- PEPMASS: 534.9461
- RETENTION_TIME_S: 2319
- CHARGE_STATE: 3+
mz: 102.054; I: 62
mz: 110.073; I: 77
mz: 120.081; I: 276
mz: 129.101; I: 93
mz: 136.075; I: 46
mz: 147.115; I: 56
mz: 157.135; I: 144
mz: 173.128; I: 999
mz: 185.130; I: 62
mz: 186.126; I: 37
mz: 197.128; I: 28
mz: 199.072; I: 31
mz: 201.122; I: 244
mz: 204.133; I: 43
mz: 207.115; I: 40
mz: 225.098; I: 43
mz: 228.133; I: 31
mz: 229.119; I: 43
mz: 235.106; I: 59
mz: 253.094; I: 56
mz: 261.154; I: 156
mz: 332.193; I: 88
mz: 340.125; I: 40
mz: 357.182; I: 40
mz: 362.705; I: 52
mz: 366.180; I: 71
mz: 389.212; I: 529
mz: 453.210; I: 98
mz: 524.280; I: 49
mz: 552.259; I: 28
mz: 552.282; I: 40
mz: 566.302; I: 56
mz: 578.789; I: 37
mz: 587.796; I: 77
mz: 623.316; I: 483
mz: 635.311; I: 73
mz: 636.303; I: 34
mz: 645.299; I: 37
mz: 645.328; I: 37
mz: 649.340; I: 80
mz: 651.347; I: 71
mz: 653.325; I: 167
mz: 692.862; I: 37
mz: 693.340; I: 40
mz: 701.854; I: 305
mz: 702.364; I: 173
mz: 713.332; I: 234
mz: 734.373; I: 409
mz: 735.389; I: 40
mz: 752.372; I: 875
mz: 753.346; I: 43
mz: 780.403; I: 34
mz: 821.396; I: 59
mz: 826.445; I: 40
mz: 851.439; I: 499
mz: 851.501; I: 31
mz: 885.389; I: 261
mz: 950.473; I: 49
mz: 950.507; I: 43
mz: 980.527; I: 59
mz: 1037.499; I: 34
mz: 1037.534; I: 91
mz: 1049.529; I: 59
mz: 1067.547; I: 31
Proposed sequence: SLIDHSVVESFGAGGK
Est. probability: 99%
Could also be: none close
Formula: C70H111N19O24
Theoretical neutral mass: 1601.8049 Da
Matched intensity: 78%
Cleavages seen: 14 of 15
Precursor neutral mass: 1601.816 Da
Ion assignments:
  173.128 a2
  752.372 y8
  389.212 y5
  851.439 y9
  623.316 y7
  734.373 b7-18
  701.854 y14^2
  120.081 immonium F
  201.122 b2
  653.325 b6
  261.154 y3
  453.210 int(IDHS)
  129.101 y1-18
  1037.534 y11
  332.193 y4
  110.073 immonium H
  587.796 y12^2
  635.311 b6-18
  366.180 int(IDH)
  102.054 immonium E
  235.106 int(SF)
  1049.529 b10-18
  147.115 y1
  253.094 int(DH)
  566.302 b5
  204.133 y2
  225.098 int(HS)
  229.119 int(ID)
  950.507 y10
  207.115 int(SF-28)
  340.125 int(DHS)
  693.340 y14-17^2
  186.126 y2-18
  578.789 y12-18^2
  645.299 y13^2
  636.303 y13-18^2
  1067.547 b10

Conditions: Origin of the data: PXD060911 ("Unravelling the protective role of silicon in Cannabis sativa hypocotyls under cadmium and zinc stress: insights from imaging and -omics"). Sample origin: Cannabis sativa. About 50 mg hypocotyl lysed (PreOmics iST), homogenized, sequentially extracted into 3 cell wall protein fractions, Bradford quantified, 50 µg digested (iST); nanoLC (Eksigent NanoLC-425) coupled to TripleTOF 6600+. The digesting enzyme was trypsin. The measurements used TripleTOF 6600 as the mass spectrometer and CID for fragmentation.